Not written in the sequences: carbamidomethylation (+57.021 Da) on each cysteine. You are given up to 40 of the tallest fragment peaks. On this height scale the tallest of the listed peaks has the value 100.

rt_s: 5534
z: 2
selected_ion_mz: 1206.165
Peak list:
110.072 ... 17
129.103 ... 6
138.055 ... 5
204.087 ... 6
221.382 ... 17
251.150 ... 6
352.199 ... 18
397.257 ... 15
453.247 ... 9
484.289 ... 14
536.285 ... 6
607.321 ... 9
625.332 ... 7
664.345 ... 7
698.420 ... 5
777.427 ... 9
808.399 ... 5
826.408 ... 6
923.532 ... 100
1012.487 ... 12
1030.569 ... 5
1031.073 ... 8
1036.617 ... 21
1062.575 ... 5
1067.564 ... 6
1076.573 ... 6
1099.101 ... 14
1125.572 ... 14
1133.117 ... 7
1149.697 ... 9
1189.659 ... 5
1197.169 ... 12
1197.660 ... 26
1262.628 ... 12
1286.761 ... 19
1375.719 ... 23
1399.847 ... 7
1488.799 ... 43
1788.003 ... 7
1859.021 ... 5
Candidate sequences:
1) TLHTTASNWLHLIPQTLSHLK - 0.99
PTMs: none | Chemical formula: C110H175N31O30 | Backbone bonds with an ion: 15 of 20 | Protein: Cytoplasmic dynein 1 heavy chain 1 (DYNC1H1, Q14204) | Neutral mass: 2410.315 Da | Stretches of unproven order: T1-L2, T5-A6, S7-N8, P14-Q15, T16-L17
Identified fragments: H immonium = 110.072, y1-H2O = 129.103, int(LH) = 251.150, b3 = 352.199, y3 = 397.257, b4 = 453.247, y4 = 484.289, b5-H2O = 536.285, b6-H2O = 607.321, b6 = 625.332, int(PQTLSH) = 664.345, y6 = 698.420, b8-H2O = 808.399, b8 = 826.408, y8 = 923.532, b9 = 1012.487, y18^2+ = 1030.569, y18^2+ iso1 = 1031.073, y9 = 1036.617, b19-H2O^2+ = 1067.564, b19^2+ = 1076.573, y19^2+ = 1099.101, b10 = 1125.572, b20^2+ = 1133.117, y10 = 1149.697, precursor-H2O^2+ = 1197.169, precursor-NH3^2+ = 1197.660, b11 = 1262.628, y11 = 1286.761, b12 = 1375.719, y12 = 1399.847, b13 = 1488.799

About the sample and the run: Sample from Homo sapiens. Digestion protease: trypsin. The experiment used HCD for fragmentation.